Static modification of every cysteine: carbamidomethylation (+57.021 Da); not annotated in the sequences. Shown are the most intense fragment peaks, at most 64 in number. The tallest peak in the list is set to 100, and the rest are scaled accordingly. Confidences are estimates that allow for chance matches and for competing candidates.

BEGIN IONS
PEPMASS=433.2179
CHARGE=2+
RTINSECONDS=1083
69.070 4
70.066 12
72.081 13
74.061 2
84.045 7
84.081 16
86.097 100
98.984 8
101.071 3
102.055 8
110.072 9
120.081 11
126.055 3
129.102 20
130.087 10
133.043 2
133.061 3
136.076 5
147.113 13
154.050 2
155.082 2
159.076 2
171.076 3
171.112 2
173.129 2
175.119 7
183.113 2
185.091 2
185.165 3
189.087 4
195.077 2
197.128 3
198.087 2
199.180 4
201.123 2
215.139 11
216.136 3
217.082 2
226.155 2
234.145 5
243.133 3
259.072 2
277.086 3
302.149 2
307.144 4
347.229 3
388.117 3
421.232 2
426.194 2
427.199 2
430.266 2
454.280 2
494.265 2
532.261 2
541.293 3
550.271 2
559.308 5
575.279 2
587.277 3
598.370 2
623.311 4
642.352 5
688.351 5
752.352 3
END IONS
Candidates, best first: {"IEEM(+15.99)LSK": "90%"}
Calculated monoisotopic mass: 864.4263 Da
Intensity explained: 60%
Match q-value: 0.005
Source protein: Huntingtin-interacting protein 1 (HIP1, O00291)
Residues: 801-807
Stretches of unproven order: none
Assignments:
mz,ion
84.045,imm E-H2O
84.081,imm K-NH3
86.097,imm L/I
102.055,imm E
129.102,y1-H2O
130.087,y1-NH3
147.113,y1
173.129,int. LS-CO
183.113,int. LS-H2O
201.123,int. LS
215.139,a2
216.136,y2-H2O
234.145,y2
243.133,b2
277.086,int. EM(+15.99)
347.229,y3
430.266,y4-CH4SO
494.265,y4
559.308,y5-CH4SO
623.311,y5
688.351,y6-CH4SO
752.352,y6

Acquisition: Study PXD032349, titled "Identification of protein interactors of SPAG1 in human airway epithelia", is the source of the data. Source species: Homo sapiens. The proteins were cleaved with trypsin. The spectra come from Q Exactive HF, and fragmentation was by HCD.